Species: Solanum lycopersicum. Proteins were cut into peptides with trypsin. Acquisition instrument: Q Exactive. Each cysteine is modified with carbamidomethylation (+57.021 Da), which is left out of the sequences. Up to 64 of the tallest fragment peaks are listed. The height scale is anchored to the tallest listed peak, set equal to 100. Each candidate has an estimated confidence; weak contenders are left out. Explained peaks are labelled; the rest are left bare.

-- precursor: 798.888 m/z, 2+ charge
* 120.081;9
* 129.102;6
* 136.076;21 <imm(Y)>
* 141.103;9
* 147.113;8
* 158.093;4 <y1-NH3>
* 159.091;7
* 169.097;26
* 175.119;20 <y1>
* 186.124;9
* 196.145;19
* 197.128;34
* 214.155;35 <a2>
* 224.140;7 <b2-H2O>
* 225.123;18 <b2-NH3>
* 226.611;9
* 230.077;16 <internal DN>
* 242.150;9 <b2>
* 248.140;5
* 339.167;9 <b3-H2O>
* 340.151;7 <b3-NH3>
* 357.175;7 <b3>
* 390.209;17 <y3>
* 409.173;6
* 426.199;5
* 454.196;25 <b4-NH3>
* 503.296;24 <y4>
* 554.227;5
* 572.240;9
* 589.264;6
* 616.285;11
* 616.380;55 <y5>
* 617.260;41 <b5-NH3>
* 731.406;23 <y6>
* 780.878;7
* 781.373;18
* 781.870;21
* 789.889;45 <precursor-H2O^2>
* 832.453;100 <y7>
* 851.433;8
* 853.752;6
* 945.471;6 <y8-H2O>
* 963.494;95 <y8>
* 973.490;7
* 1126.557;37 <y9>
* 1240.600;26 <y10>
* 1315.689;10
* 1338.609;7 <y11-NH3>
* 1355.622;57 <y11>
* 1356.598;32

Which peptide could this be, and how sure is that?
- QLDNYMTDIINTR (prob. 99%)

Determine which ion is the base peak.
The signal at m/z 832.453 corresponds to y7, namely the last 7 residues (TDIINTR), charge 1+.

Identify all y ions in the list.
y1, y3, y4, y5, y6, y7, y8, y9, y10 and y11.